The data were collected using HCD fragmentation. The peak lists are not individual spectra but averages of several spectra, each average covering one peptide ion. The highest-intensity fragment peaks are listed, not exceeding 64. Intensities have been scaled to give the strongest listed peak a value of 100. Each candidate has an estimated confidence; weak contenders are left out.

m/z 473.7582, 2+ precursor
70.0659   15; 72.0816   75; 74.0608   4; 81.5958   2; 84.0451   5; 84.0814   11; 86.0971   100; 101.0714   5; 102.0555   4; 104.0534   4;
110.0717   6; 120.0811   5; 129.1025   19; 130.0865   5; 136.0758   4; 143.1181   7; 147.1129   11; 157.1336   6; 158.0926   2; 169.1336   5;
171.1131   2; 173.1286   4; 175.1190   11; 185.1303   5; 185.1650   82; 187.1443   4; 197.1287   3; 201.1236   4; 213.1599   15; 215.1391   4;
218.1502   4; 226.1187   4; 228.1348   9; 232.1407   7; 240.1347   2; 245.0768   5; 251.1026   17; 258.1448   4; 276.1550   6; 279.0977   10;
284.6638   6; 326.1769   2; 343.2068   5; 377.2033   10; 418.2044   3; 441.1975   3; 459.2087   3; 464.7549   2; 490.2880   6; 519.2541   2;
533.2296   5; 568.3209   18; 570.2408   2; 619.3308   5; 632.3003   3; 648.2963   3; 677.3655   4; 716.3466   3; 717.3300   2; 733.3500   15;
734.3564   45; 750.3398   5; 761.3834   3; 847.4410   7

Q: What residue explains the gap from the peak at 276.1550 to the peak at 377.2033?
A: The peaks are 101.0483 apart, matching threonine (T) with residue mass 101.0477.

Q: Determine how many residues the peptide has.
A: The peptide has 8 residues.

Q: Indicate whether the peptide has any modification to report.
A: Yes, it carries deamidation on N3.

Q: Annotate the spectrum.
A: 72.08 = V immonium, 74.06 = T immonium, 84.05 = E-H2O immonium, 84.08 = K-NH3 immonium, 86.10 = L/I immonium, 102.06 = E immonium, 129.10 = y1-H2O, 130.09 = y1-NH3, 147.11 = y1, 185.17 = a2, 187.14 = internal-LT-CO, 197.13 = internal-LT-H2O, 213.16 = b2, 215.14 = internal-LT, 245.08 = internal-N(deam)E, 258.14 = y2-H2O, 276.16 = y2, 377.20 = y3, 459.21 = internal-N(deam)ELT, 464.75 = precursor-H2O++, 490.29 = y4, 619.33 = y5, 716.35 = y6-H2O, 717.33 = y6-NH3, 734.36 = y6, 847.44 = y7

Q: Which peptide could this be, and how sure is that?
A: {"VIN(deam)ELTEK": "99%"}

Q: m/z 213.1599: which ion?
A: The peak at m/z 213.1599 comes from b2, that is, the first 2 residues (VI), charge 1+.

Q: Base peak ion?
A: For m/z 86.0971, the assignment is L/I immonium: the immonium ion of leucine or isoleucine.